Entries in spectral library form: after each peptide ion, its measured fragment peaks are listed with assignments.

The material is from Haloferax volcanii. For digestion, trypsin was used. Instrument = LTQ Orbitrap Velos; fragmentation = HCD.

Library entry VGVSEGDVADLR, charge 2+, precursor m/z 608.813
110.071 67,
116.654 27,
129.102 249 = a2,
157.097 222 = b2,
158.092 42 = y1-NH3,
159.112 35 = int VS-CO,
175.119 265 = y1,
183.161 30,
187.107 65 = int VS,
189.087 113 = int SE-CO,
217.082 126 = int SE,
226.117 30 = int GVS-H2O,
244.129 69 = int GVS,
256.166 64 = b3,
271.178 67 = y2-NH3,
286.142 40 = int DVA,
288.203 1000 = y2,
373.174 48 = int GVSE,
386.201 48 = y3-NH3,
389.130 89 = int SEGD,
403.230 44 = y3,
421.881 27,
457.243 42 = y4-NH3,
474.266 127 = y4,
573.336 335 = y5,
621.349 27,
688.365 94 = y6,
745.385 454 = y7,
874.426 219 = y8,
875.445 45,
943.458 40,
961.459 681 = y9,
1060.531 36 = y10,
1117.549 173 = y11
ID confidence: 0.99

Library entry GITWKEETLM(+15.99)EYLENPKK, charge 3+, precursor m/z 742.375
102.054 64 = E immonium,
129.067 50,
129.102 546 = y1-H2O,
130.087 69 = y1-NH3,
132.080 48,
136.076 281 = Y immonium,
143.118 1000 = a2,
147.113 87 = y1,
159.092 263 = W immonium,
171.113 222 = b2,
187.144 44,
226.155 650 = int PK,
240.133 37 = int KE-H2O,
249.090 43 = int M(+15.99)E-CO,
249.158 43 = int YL-CO,
258.143 47 = int KE,
260.139 216 = int TW-CO,
270.166 43,
272.159 101 = b3,
275.207 118 = y2,
277.084 92 = int M(+15.99)E,
277.154 38 = int YL,
288.133 133 = int TW,
293.112 56 = int EY,
298.156 67,
306.145 49,
315.181 56 = int WK,
340.196 39 = int NPK,
342.130 40,
354.249 41 = y3-H2O,
372.260 519 = y3,
388.182 37,
406.202 38,
440.139 46,
440.228 53 = b4-H2O,
469.278 59 = y4-NH3,
473.207 44,
482.242 47,
486.303 154 = y4,
545.273 65 = int TWKE,
597.334 51 = y5-H2O,
615.347 162 = y5,
631.837 47,
674.313 40,
728.430 326 = y6,
775.358 36,
844.417 101 = b7,
852.441 37,
888.442 61,
891.492 300 = y7,
892.508 69,
927.450 87,
945.469 158 = b8,
946.460 52,
1002.534 46 = y8-H2O,
1020.534 225 = y8,
1058.554 42 = b9,
1103.577 100 = y9-CH4SO,
1167.568 42 = y9,
1262.623 57,
1575.790 46 = y13-CH4SO,
1660.945 49,
1851.214 65,
1951.188 38
ID confidence: 0.99